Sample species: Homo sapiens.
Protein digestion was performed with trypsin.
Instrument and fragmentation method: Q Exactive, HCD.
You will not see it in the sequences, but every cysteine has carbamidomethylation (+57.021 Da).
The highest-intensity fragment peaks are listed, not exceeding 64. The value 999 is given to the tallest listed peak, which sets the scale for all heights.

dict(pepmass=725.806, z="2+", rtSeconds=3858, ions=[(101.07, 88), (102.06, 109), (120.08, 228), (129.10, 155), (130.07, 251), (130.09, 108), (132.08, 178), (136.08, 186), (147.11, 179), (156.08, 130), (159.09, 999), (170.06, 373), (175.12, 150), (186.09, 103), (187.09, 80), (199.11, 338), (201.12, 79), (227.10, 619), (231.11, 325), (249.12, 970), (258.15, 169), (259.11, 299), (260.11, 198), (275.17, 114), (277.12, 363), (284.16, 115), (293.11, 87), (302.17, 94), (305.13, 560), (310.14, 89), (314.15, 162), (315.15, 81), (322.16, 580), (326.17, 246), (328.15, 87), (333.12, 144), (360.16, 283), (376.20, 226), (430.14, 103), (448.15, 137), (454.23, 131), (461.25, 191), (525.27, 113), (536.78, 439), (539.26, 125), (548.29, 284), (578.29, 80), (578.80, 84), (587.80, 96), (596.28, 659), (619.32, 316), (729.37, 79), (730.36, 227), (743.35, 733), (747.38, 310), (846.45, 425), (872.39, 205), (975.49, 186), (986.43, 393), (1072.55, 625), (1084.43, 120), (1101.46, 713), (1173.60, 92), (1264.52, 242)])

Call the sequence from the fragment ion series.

The neutral mass calculated from the precursor m/z 725.806 and charge 2+ is 1449.597 Da.

With water plus a proton (19.018) as the starting point, the y ladder from the C-terminus reads:
y1 175.12: +156.10 = R
y3 376.20: +201.08 = a gap that could be N + S
y4 539.26: +163.06 = Y
y5 596.28: +57.02 = G
y6 743.35: +147.07 = F
y7 872.39: +129.04 = E
y8 986.43: +114.04 = N
y9 1101.46: +115.03 = D
y10 1264.52: +163.06 = Y
Interval from the last y ion to the full peptide (MH+): 186.08 = W

Combined: WYDNEFGY[201.08 Da]R. These steps give only the mass of each gap.

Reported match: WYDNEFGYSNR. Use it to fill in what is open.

201.08: SN, 201.075 by calculation
The peptide's calculated mass is 1449.595 Da.

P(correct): 0.99
Peak annotations:
Imm-W	159.09
y6	743.35
y9	1101.46
y5	596.28
a2	322.16
y8	986.43
y10	1264.52
Imm-F	120.08
y3	376.20
y7	872.39
Imm-Y	136.08
y1	175.12
y4	539.26
y9-NH3	1084.43
Imm-E	102.06